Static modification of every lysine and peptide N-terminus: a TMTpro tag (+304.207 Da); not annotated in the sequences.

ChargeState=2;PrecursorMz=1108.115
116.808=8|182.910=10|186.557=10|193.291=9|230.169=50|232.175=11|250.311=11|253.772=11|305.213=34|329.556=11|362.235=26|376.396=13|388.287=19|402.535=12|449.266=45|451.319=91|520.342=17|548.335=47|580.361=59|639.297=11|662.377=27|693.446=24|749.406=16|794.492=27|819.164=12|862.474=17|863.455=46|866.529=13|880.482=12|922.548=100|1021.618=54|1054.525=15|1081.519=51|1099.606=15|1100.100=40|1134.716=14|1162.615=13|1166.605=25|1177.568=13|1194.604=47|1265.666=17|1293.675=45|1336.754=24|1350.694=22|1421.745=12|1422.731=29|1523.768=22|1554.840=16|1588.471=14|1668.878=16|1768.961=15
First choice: GSVNSNW[Dioxidation]IVGATLEK [0.90]
PTMs: dioxidation on W7
Elemental formula: C85[13C]14H161N21[15N]4O31
Theoretical neutral mass: 2214.2141 Da
Bonds covered: 14 of 14
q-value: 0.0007
Neutral mass: 2214.215 Da
Order taken from the database: none
Fragment ions:
y1: 451.319
y2: 580.361
y3: 693.446
y4: 794.492
y6: 922.548
y7: 1021.618
b1: 362.235
b2: 449.266
b3: 548.335
b4: 662.377
b5: 749.406
b6: 863.455
b7: 1081.519
b8: 1194.604
b9: 1293.675
b10: 1350.694
b8-NH3: 1177.568
a3: 520.342
a8: 1166.605
precursor-NH3^2: 1099.606
tag ion: 305.213

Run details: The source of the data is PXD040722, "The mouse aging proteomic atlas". The sample under study is from Mus musculus. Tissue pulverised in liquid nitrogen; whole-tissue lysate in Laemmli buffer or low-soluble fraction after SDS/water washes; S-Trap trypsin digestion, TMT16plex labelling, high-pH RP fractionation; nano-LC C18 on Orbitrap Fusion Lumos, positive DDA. The peptides come from proteins digested with trypsin. MS used: Orbitrap Fusion Lumos.